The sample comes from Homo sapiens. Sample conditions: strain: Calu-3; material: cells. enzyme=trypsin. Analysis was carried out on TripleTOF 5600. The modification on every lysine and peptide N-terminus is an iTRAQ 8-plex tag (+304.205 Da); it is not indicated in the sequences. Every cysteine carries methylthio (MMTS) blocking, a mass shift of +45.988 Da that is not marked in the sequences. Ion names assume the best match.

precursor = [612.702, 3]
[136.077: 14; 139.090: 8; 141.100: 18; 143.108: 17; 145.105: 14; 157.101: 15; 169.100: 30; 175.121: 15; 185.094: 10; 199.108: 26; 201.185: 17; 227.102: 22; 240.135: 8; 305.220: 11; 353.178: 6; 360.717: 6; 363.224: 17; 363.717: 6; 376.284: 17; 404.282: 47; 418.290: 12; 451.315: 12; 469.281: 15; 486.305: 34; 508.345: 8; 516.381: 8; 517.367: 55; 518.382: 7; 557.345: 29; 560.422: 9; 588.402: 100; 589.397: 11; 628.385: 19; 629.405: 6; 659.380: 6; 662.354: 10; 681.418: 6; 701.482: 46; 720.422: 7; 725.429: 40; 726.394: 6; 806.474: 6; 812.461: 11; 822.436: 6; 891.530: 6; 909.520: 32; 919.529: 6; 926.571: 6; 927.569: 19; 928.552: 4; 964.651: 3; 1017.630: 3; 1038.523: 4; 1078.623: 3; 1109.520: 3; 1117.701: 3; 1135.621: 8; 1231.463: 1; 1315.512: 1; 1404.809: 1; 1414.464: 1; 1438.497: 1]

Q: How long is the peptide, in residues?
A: A total of 15 residues.

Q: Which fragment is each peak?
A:
175.121 → y_1
486.305 → y_4
557.345 → y_5
628.385 → y_6
725.429 → y_7
363.224 → y_7²⁺
812.461 → y_8
909.520 → y_9
1135.621 → y_11
404.282 → b_1
517.367 → b_2
588.402 → b_3
701.482 → b_4
927.569 → b_6
469.281 → y_4-NH3
376.284 → a_1
185.094 → int PS
199.108 → int PT
227.102 → int PE
240.135 → int PAA

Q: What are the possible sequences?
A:
#1 VLALPEPSPAAPTLR	99%

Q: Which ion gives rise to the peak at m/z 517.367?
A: Assignment for m/z 517.367: b_2, i.e. the first 2 residues (VL), charge 1+.

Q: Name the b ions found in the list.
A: b1, b2, b3, b4 and b6.

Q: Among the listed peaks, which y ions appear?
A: y1, y4, y5, y6, y7, y8, y9 and y11.